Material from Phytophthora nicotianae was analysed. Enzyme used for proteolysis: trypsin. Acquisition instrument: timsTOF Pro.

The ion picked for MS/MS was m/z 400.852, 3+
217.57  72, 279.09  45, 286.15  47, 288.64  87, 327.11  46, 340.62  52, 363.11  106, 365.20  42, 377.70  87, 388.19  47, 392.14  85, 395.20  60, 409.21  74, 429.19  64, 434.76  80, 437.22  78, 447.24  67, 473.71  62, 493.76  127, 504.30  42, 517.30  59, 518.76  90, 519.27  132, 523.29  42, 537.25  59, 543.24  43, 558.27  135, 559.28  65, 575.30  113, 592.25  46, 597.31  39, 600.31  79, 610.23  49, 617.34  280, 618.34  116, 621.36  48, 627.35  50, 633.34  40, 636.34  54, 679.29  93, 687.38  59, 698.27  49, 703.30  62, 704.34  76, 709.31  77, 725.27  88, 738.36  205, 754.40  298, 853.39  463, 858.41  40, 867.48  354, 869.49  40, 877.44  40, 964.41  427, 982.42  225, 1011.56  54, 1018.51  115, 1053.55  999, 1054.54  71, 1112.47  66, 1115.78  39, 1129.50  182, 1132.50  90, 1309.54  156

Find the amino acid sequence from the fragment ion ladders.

Neutral mass 1199.534 Da (precursor m/z 400.852, 3+).

We read the y series from the C-terminus, starting from water plus a proton (19.018):
y 447.24: +428.22 = an unassigned stretch
y 575.30: +128.06 = Q
y 738.36: +163.06 = Y
y 853.39: +115.03 = D
y 982.42: +129.03 = E
y 1129.50: +147.08 = F
Delta mass, final y ion to intact peptide (MH+): 71.04 = A

From these steps alone: AFEDYQ{428.22}.

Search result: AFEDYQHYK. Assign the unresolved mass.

Gap 428.22 -> HYK (428.217)
Peptide mass: 1199.525 Da (calculated).

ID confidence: confident, 99%
What each peak is:
| m/z | ion |
|---|---|
| 447.24 | y3 |
| 575.30 | y4 |
| 738.36 | y5 |
| 853.39 | y6 |
| 982.42 | y7 |
| 1129.50 | y8 |
| 558.27 | y4-NH3 |
| 964.41 | y7-H2O |
| 1112.47 | y8-NH3 |
| 429.19 | internal YQH |
| 592.25 | internal YQHY |